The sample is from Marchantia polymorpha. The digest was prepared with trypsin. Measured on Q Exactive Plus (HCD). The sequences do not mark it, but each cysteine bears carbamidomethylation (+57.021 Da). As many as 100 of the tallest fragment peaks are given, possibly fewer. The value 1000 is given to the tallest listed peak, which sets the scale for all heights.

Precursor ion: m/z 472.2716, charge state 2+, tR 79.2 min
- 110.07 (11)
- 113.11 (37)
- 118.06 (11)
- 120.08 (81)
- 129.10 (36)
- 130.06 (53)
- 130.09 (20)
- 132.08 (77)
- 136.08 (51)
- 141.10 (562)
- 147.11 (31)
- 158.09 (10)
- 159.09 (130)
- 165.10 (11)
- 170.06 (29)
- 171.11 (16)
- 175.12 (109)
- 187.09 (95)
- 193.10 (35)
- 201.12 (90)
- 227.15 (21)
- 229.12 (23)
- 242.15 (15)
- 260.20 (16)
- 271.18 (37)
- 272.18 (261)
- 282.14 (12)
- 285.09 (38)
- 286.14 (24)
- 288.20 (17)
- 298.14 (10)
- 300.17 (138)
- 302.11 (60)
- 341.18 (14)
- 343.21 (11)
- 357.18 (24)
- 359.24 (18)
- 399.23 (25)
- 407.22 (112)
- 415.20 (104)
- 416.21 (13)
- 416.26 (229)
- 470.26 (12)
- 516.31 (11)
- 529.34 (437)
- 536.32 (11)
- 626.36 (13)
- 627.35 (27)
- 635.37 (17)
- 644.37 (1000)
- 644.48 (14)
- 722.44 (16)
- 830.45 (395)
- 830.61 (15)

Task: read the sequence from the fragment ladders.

The precursor at m/z 472.2716, charge 2+, has a neutral mass of 942.529 Da.

Starting from water plus a proton (19.018), the y series reads from the C-terminus:
y1 175.12: +156.10 = R
y2 288.20: +113.08 = L/I
y3 359.24: +71.04 = A
y4 416.26: +57.02 = G
y5 529.34: +113.08 = L/I
y6 644.37: +115.03 = D
y7 830.45: +186.08 = W
Last y -> MH+ (whole peptide): 113.09 = L/I

b ions, from the N-terminus, starting at a proton (1.007):
b2 300.17: +299.16 = a gap consistent with L/I + W
b3 415.20: +115.03 = D

The matched peptide reads IWDIGALR and has a calculated mass of 942.529 Da. The mass differences alone cannot distinguish L from I.

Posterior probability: 99%
Explained peaks:
644.37 y6
529.34 y5
830.45 y7
272.18 a2
416.26 y4
300.17 b2
159.09 imm W
407.22 y7-NH3²⁺
175.12 y1
415.20 b3
201.12 DI-CO internal
302.11 WD internal
271.18 y2-NH3
627.35 y6-NH3
399.23 y4-NH3
286.14 DIG internal
357.18 DIGA internal
229.12 DI internal
359.24 y3
288.20 y2
171.11 IG internal
242.15 IGA internal
626.36 y6-H2O
158.09 y1-NH3